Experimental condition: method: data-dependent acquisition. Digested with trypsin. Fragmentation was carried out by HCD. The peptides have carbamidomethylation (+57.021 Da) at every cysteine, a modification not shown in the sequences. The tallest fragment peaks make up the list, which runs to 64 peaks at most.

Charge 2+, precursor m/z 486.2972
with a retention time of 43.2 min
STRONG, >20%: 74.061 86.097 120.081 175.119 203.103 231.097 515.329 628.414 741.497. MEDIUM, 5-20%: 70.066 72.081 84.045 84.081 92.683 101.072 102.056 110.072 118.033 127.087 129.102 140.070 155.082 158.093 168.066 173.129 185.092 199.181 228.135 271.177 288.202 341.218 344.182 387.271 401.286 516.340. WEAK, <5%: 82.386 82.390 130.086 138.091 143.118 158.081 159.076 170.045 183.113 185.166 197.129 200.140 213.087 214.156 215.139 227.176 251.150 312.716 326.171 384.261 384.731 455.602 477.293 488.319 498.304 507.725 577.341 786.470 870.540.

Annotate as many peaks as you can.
[(74.061, "a1"), (84.045, "imm E-H2O"), (86.097, "imm L/I"), (102.056, "imm E"), (158.093, "y1-NH3"), (175.119, "y1"), (199.181, "LL-CO internal"), (200.140, "LN-CO internal"), (203.103, "a2"), (213.087, "b2-H2O"), (227.176, "LL internal"), (228.135, "LN internal"), (231.097, "b2"), (271.177, "y2-NH3"), (288.202, "y2"), (326.171, "b3-H2O"), (341.218, "LLN internal"), (344.182, "b3"), (384.261, "y3-NH3"), (401.286, "y3"), (477.293, "p-H2O++"), (498.304, "y4-NH3"), (515.329, "y4"), (628.414, "y5"), (741.497, "y6"), (870.540, "y7")]

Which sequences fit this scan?
TELLNLLR
Probability correct: 0.99
Runners-up: none

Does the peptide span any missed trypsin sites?
Missed sites: 0.